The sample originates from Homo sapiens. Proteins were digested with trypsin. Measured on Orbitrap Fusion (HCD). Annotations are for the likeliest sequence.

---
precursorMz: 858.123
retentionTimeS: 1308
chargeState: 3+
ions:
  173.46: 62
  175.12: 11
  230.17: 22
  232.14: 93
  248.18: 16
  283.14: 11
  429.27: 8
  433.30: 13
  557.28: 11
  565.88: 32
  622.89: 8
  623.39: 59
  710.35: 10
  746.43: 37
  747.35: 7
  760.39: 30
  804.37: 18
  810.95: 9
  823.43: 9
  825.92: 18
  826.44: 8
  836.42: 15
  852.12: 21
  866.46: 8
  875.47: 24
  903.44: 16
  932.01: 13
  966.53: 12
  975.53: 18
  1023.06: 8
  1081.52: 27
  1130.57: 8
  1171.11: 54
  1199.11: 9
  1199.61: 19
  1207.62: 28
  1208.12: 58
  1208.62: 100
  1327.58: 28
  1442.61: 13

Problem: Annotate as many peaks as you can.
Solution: 175.12 y1 +R, 232.14 y2 +G, 710.35 y6, 823.43 y7 +I, 1081.52 y9 +EE, 1327.58 y11 +MD, 1442.61 y12 +D, 565.88 b4++, 623.39 b5++ +D, 746.43 b7++ +MD, 810.95 b8++ +E, 875.47 b9++ +E, 932.01 b10++ +I, 975.53 b11++ +S, 1171.11 b14++ +IYD, 866.46 b9-H2O++, 966.53 b11-H2O++, 1023.06 b12-H2O++, 852.12 precursor-H2O+++, 230.17 cleaved tag

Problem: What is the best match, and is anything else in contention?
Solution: (tmt)-AK(tmt)K(tmt)DDMDEEISIYDGR
P(correct): 0.99

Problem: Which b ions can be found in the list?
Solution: b4, b5, b7, b8, b9, b10, b11 and b14.

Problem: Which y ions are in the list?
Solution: y1, y2, y6, y7, y9, y11 and y12.